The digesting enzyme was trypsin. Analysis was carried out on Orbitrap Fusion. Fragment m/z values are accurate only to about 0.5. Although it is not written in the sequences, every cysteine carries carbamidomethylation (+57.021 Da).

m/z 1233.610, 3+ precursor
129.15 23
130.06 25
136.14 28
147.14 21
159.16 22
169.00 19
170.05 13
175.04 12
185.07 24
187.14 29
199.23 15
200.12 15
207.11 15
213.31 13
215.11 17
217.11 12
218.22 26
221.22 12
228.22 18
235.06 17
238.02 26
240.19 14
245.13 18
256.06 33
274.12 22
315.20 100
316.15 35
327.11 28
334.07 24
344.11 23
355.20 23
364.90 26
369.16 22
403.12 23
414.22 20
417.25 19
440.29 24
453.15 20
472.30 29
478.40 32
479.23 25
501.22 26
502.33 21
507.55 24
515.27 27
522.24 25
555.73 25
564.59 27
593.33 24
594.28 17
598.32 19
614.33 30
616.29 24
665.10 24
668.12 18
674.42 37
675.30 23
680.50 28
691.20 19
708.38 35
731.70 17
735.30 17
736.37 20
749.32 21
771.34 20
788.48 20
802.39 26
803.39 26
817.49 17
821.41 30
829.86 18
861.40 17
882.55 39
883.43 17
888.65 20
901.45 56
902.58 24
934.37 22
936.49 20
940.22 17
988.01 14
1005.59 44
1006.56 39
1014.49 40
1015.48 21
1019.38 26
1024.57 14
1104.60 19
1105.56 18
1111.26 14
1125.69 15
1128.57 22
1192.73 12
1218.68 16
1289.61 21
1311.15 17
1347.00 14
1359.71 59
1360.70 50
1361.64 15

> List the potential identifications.
VLDAM[+15.9949]QGGILIVDEAYGEFSSQPSAVALLDDYPAK (0.99)

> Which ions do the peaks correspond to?
129.15 y1-H2O; 136.14 imm Y; 147.14 y1; 218.22 y2; 315.20 y3; 478.40 y4; 593.33 y5; 674.42 b6; 680.50 y13++; 708.38 y6; 771.34 b8-NH3; 788.48 b8; 821.41 y7; 901.45 b9; 902.58 b9 isotope; 1005.59 y9; 1014.49 b10; 1015.48 b10 isotope; 1104.60 y10; 1359.71 y13; 1360.70 y13 isotope

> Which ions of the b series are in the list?
b6, b8, b9 and b10.

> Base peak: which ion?
Peak at m/z 315.20, assigned y3: the last 3 residues (PAK), charge 1+.